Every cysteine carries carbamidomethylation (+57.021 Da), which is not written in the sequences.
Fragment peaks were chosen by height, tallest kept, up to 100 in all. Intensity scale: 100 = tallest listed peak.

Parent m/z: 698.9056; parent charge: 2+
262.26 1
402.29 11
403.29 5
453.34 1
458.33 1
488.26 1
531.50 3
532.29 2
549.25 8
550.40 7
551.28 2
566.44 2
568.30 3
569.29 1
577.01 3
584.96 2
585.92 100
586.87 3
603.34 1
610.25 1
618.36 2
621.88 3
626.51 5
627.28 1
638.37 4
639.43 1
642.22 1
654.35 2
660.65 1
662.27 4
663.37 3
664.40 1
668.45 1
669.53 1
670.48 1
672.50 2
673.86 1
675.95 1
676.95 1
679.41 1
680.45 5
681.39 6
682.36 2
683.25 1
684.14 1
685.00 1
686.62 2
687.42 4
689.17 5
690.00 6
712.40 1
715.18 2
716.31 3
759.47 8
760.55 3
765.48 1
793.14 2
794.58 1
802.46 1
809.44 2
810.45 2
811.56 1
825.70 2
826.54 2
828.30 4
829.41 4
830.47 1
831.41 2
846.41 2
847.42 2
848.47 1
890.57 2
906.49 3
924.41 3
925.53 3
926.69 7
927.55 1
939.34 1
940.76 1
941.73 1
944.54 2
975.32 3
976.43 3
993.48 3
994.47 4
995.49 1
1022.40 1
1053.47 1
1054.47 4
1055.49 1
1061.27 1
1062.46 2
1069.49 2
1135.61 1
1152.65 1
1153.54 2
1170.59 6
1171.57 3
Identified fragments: y10++ (585.92), b6 (681.39), b6 13C (682.36), y6 (716.31), y7 (831.41), y10-NH3 (1153.54), y10 (1170.59), y10 13C (1171.57)
Sequences that fit:
  LLPELDLDLISR [almost certain]
Modified residues: none
Elemental formula: C63H109N15O20
Calculated monoisotopic mass: 1395.7973 Da
Cleavages seen: 3 of 11
Order not shown by the fragments: P3-L5, L7-R12

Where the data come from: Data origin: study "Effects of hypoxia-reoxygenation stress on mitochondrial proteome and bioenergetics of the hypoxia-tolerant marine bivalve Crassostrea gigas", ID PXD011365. In terms of species, the sample is from Magallana gigas. Sample conditions: material: gill mitochondria; extract: phosphoprotein-enriched mitochondrial proteins. Proteolytic enzyme: trypsin. Fragment tolerance: 0.5 m/z.